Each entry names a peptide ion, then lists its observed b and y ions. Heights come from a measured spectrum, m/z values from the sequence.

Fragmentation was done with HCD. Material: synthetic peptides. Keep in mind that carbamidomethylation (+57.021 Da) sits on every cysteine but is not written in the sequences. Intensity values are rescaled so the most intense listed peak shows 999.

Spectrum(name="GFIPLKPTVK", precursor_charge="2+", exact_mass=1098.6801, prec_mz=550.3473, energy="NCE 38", peaks=[(147.113, 260, "y1"), (205.097, 360, "b2"), (246.181, 110, "y2"), (318.181, 30, "b3"), (347.229, 70, "y3"), (391.760, 440, "y7^2"), (444.282, 999, "y4"), (448.302, 20, "y8^2"), (572.377, 260, "y5"), (685.461, 160, "y6"), (782.513, 599, "y7"), (895.598, 20, "y8")])

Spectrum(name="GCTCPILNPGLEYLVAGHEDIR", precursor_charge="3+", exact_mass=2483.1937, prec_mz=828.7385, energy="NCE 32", peaks=[(175.119, 230, "y1"), (218.059, 629, "b2"), (288.203, 999, "y2"), (319.107, 270, "b3"), (403.230, 80, "y3"), (479.138, 100, "b4"), (532.273, 130, "y4"), (669.331, 220, "y5"), (689.275, 50, "b6"), (707.870, 50, "y12^2"), (726.353, 539, "y6"), (736.381, 70, "y13^2"), (784.907, 919, "y14^2"), (797.390, 749, "y7"), (802.359, 80, "b7"), (841.928, 300, "y15^2"), (896.458, 549, "y8"), (898.471, 200, "y16^2"), (1003.539, 689, "y18^2"), (1009.543, 280, "y9"), (1172.606, 380, "y10"), (1301.648, 250, "y11"), (1414.733, 110, "y12"), (1471.754, 120, "y13"), (1568.807, 729, "y14"), (1682.850, 140, "y15")])

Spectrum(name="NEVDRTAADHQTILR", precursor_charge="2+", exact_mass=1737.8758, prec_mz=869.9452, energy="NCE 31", peaks=[(175.119, 197, "y1"), (244.093, 65, "b2"), (288.203, 49, "y2"), (563.304, 49, "y10^2"), (614.289, 82, "b5"), (619.281, 82, "b11^2"), (641.355, 410, "y11^2"), (669.805, 98, "b12^2"), (726.347, 49, "b13^2"), (748.402, 213, "y13^2"), (767.452, 999, "y6"), (782.889, 82, "b14^2"), (882.479, 65, "y7"), (972.438, 901, "b9"), (1024.553, 65, "y9"), (1125.601, 82, "y10"), (1564.771, 49, "b14")])

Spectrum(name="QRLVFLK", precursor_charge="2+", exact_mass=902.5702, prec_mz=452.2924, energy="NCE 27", peaks=[(147.113, 646, "y1"), (260.197, 235, "y2"), (322.698, 59, "b5^2"), (407.265, 118, "y3"), (497.319, 294, "b4"), (644.388, 999, "b5"), (757.472, 881, "b6")])

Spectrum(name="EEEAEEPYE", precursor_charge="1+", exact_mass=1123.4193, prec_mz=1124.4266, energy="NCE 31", peaks=[(148.060, 70, "y1"), (259.092, 609, "b2"), (311.124, 509, "y2"), (388.135, 250, "b3"), (408.177, 999, "y3"), (459.172, 190, "b4"), (537.219, 310, "y4"), (588.215, 240, "b5")])

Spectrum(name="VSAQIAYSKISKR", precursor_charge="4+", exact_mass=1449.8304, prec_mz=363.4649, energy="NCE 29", peaks=[(175.119, 210, "y1"), (187.108, 180, "b2"), (258.145, 40, "b3"), (294.512, 20, "y7^3"), (303.214, 40, "y2"), (316.216, 190, "y5^2"), (318.191, 20, "y8^3"), (359.732, 519, "y6^2"), (386.203, 380, "b4"), (390.246, 330, "y3"), (441.264, 999, "y7^2"), (476.782, 759, "y8^2"), (499.287, 110, "b5"), (503.330, 490, "y4"), (533.324, 230, "y9^2"), (597.354, 70, "y10^2"), (631.425, 180, "y5"), (632.872, 20, "y11^2"), (718.457, 290, "y6"), (881.520, 50, "y7"), (952.557, 50, "y8")])

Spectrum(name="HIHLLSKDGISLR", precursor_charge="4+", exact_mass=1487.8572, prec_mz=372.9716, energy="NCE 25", peaks=[(175.119, 110, "y1"), (188.121, 40, "y3^2"), (194.608, 120, "b3^2"), (251.150, 240, "b2"), (288.203, 110, "y2"), (307.692, 50, "b5^2"), (315.515, 80, "b8^3"), (334.522, 40, "b9^3"), (351.208, 20, "b6^2"), (367.892, 50, "y10^3"), (372.217, 30, "b10^3"), (375.235, 999, "y3"), (388.209, 350, "b3"), (394.735, 120, "y7^2"), (413.579, 20, "y11^3"), (415.256, 20, "b7^2"), (438.251, 420, "y8^2"), (451.273, 50, "y12^3"), (472.769, 30, "b8^2"), (488.319, 60, "y4"), (494.793, 440, "y9^2"), (501.293, 220, "b4"), (545.341, 190, "y5"), (551.335, 100, "y10^2"), (614.377, 30, "b5"), (660.367, 260, "y6"), (701.409, 20, "b6"), (788.462, 30, "y7"), (875.495, 50, "y8")])

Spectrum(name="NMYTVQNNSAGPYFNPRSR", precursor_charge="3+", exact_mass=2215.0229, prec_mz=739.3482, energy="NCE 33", peaks=[(175.119, 63, "y1"), (246.091, 326, "b2"), (262.151, 42, "y2"), (409.154, 263, "b3"), (510.202, 32, "b4"), (515.305, 53, "y4"), (518.770, 42, "y8^2"), (547.281, 116, "y9^2"), (582.799, 95, "y10^2"), (626.315, 126, "y11^2"), (629.348, 21, "y5"), (683.337, 189, "y12^2"), (740.358, 547, "y13^2"), (804.387, 673, "y14^2"), (853.922, 505, "y15^2"), (904.445, 894, "y16^2"), (977.947, 116, "b17^2"), (985.977, 999, "y17^2"), (1036.532, 11, "y8"), (1093.554, 32, "y9")])

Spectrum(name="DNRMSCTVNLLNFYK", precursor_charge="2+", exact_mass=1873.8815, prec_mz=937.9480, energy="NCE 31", peaks=[(147.113, 180, "y1"), (310.176, 440, "y2"), (386.178, 20, "b3"), (457.245, 240, "y3"), (517.219, 20, "b4"), (539.724, 190, "b9^2"), (571.287, 240, "y4"), (596.266, 410, "b10^2"), (604.251, 20, "b5"), (652.808, 90, "b11^2"), (684.372, 140, "y5"), (709.829, 60, "b12^2"), (764.281, 30, "b6"), (783.364, 270, "b13^2"), (797.456, 30, "y6"), (865.329, 30, "b7"), (880.435, 999, "y14^2"), (911.499, 100, "y7"), (964.398, 220, "b8"), (1078.440, 250, "b9"), (1191.525, 250, "b10"), (1304.609, 270, "b11"), (1418.651, 260, "b12"), (1565.720, 170, "b13"), (1728.783, 60, "b14")])

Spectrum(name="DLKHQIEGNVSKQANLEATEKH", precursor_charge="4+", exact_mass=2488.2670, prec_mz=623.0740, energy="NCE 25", peaks=[(156.077, 40, "y1"), (432.732, 10, "b7^2"), (585.299, 20, "y5"), (623.322, 999, "y17^3"), (635.666, 10, "b17^3"), (678.349, 20, "y12^2"), (711.694, 10, "y19^3"), (714.342, 20, "y6"), (813.416, 20, "y15^2")])